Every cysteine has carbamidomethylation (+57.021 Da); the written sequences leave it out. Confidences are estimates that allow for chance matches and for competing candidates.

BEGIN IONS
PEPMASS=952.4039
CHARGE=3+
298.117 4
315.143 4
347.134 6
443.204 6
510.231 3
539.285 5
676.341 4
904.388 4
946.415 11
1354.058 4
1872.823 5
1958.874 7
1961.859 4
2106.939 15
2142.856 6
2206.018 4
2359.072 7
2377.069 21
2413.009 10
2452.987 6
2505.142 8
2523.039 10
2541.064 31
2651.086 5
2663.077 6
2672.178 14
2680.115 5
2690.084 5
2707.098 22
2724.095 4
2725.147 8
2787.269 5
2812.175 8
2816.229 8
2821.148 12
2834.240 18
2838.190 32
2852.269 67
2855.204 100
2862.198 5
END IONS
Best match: WQQGNVFSCSVM(+15.99)HEALHNHYTQK and a calcium ion in place of two protons (+37.947 Da), position not fixed by the fragments - 35%
Measured neutral mass: 2854.190 Da
Fragment matches:
mz,ion
539.285,y4
676.341,y5
2413.009,y20
2541.064,y21
315.143,b2
443.204,b3
2523.039,y21-H2O
298.117,b2-NH3
2855.204,parent

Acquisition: The sample was taken from Homo sapiens. Proteins were cut into peptides with trypsin. Tandem mass spectra were obtained on timsTOF Pro. These are deconvoluted peaks, so an ion of higher charge, the precursor included, can appear at its 1+ m/z.